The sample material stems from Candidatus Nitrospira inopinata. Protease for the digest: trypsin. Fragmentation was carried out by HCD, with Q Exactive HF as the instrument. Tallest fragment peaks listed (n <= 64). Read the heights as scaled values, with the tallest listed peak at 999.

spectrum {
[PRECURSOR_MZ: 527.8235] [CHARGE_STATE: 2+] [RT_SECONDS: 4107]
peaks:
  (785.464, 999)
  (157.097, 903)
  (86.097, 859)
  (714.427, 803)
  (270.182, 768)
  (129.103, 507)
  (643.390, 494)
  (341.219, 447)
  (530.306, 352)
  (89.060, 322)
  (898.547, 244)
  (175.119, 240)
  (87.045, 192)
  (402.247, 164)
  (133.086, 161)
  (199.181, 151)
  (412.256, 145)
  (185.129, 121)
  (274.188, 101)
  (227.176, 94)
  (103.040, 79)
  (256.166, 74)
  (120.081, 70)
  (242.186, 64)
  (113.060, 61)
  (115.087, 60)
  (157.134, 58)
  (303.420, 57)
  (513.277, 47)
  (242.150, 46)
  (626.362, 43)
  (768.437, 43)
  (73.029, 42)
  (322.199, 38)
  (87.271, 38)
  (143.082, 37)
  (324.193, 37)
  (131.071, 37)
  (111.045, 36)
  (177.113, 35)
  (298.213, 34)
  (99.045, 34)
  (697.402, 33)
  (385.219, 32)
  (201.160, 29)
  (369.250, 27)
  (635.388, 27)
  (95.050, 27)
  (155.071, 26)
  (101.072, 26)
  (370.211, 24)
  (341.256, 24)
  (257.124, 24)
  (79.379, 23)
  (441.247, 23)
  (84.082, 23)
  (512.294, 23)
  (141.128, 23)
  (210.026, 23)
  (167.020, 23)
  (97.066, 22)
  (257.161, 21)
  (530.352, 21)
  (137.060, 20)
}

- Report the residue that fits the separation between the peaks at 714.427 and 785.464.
  The step is 71.037; alanine (A) has residue mass 71.037 and matches it.

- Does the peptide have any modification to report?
  Yes, record carbamylation on the N-terminus.

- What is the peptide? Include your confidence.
  (+43.01)-LLAALQQVR
Est. probability: 0.90

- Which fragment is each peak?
  * 86.097 = imm L/I
* 101.072 = imm Q
* 115.087 = internal AA-CO
* 129.103 = a1
* 143.082 = internal AA
* 157.097 = b1
* 157.134 = internal LA-CO
* 175.119 = y1
* 185.129 = internal LA
* 242.150 = internal LQ
* 242.186 = a2
* 256.166 = internal LAA
* 257.124 = internal QQ
* 257.161 = y2-NH3
* 270.182 = b2
* 274.188 = y2
* 322.199 = y5^2+
* 341.219 = b3
* 369.250 = internal LAAL
* 370.211 = internal LQQ
* 385.219 = y3-NH3
* 402.247 = y3
* 412.256 = b4
* 441.247 = internal ALQQ
* 512.294 = y4-H2O
* 513.277 = y4-NH3
* 530.306 = y4
* 626.362 = y5-NH3
* 635.388 = b6-H2O
* 643.390 = y5
* 697.402 = y6-NH3
* 714.427 = y6
* 768.437 = y7-NH3
* 785.464 = y7
* 898.547 = y8

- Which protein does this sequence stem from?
  Chaperone protein ClpB (clpB, A0A0S4KRL9), residues 135 to 143.